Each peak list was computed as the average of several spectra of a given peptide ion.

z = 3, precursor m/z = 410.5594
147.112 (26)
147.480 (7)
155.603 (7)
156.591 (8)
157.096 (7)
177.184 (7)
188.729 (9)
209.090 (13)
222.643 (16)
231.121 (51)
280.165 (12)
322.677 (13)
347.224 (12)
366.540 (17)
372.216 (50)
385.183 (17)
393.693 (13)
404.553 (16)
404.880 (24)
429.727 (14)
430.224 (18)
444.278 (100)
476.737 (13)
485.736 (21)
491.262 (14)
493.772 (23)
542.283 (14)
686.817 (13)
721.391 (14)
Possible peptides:
1. DKKHYNPSLK	0.99
Formula: C55H88N16O16
Share of listed intensity explained: 68%
Bond coverage: 7 of 9
Residues whose order the peaks leave open: D1-K2, Y5-N6
Assignments:
147.112 (26) y1+
147.480 (7) ?
155.603 (7) ?
156.591 (8) ?
157.096 (7) ?
177.184 (7) ?
188.729 (9) ?
209.090 (13) ?
222.643 (16) y4++
231.121 (51) ?
280.165 (12) ?
322.677 (13) ?
347.224 (12) y3+
366.540 (17) ?
372.216 (50) b3+
385.183 (17) b6-NH3++
393.693 (13) b6++
404.553 (16) prec-H2O+++
404.880 (24) prec-NH3+++
429.727 (14) y7++
430.224 (18) ?
444.278 (100) y4+
476.737 (13) b8-H2O++
485.736 (21) b8++
491.262 (14) b4-H2O+
493.772 (23) y8++
542.283 (14) b9++
686.817 (13) ?
721.391 (14) y6+

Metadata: The fragmentation method was HCD.